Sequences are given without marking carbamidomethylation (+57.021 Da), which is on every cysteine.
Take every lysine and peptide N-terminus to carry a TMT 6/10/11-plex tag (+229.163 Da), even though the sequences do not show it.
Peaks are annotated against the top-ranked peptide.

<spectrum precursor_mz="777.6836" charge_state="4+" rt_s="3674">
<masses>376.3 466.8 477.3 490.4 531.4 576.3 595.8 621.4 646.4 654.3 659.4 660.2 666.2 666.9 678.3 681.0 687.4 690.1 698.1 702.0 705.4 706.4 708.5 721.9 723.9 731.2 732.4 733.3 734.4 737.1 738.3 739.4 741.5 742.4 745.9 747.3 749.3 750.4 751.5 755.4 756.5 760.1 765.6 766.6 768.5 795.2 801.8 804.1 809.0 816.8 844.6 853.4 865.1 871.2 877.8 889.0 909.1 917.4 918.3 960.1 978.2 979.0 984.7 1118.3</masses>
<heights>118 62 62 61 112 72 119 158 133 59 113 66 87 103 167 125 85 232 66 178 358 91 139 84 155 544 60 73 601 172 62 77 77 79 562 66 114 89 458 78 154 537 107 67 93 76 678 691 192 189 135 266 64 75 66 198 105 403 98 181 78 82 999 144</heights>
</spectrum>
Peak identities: y1 +K (376.3), y2 +T (477.3), y3 +V (576.3), y4 +E (705.4), y9^2 (702.0), y10^2 +V (751.5), y11^2 +D (809.0), b4^2 (466.8), b5^2 +E (531.4), b6^2 +E (595.8), b7^2 +T (646.4), b8^2 +S (690.1), b10^2 +ID (804.1), b11^2 +V (853.4), b12^2 +A (889.0), b14^3 +GK (731.2), b16^3 +PN[+0.9840] (801.8), y4-H2O (687.4), y10-H2O^2 (742.4), b11-H2O^2 (844.6), y4 M+1 (706.4)
Call: ESKEEETSIDVAGKPN[+0.9840]EVTK [0.98]
Modified residues: deamidation on N16; Chemical formula: C123[13C]16H231N27[15N]4O47; Matched intensity: 41%; Bonds covered: 14 of 19; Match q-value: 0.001; Organism: Homo sapiens; Order taken from the database: E1-E4, G13-K14, P15-N16

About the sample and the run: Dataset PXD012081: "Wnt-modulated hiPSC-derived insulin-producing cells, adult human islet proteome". In terms of species, the sample is from Homo sapiens. Digested with trypsin. Data were collected with CID fragmentation on Orbitrap Fusion. Fragment tolerance: 0.5 m/z.